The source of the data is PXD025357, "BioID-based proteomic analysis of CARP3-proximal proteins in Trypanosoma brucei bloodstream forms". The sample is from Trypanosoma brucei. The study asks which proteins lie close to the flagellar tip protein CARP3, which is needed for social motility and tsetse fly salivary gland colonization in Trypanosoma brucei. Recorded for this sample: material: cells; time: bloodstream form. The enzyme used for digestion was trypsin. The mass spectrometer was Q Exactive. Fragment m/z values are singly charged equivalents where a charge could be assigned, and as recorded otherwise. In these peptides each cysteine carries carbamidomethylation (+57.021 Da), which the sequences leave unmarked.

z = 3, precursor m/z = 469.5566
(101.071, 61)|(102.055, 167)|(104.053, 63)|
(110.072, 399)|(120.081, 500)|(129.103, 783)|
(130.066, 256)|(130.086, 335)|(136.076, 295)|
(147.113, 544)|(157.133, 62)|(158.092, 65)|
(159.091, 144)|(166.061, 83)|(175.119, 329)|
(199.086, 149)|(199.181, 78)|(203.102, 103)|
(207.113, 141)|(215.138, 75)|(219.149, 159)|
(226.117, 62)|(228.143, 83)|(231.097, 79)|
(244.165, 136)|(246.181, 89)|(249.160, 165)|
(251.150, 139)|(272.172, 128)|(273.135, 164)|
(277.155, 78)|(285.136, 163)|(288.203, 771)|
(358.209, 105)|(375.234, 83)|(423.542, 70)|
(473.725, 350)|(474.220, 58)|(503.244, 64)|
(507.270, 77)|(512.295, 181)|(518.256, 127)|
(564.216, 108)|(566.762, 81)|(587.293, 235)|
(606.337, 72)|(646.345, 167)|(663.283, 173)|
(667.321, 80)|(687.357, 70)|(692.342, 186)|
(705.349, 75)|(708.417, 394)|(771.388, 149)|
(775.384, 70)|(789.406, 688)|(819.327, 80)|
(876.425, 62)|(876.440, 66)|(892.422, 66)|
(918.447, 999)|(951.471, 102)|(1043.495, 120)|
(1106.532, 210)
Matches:
1) NWTETEKDDIR (99%)
PTMs: none
Theoretical neutral mass: 1405.6474 Da
Share of listed intensity explained: 19%
Taxon: Trypanosoma brucei
Observed mass: 1405.648 Da
Residues the ladder does not order: N1-W2
Assigned peaks:
175.119 → y1
288.203 → y2
518.256 → y4
646.345 → y5
775.384 → y6
876.440 → y7
503.244 → y8²⁺
1106.532 → y9
158.092 → y1-NH3
273.135 → a2
102.055 → E immonium
159.091 → W immonium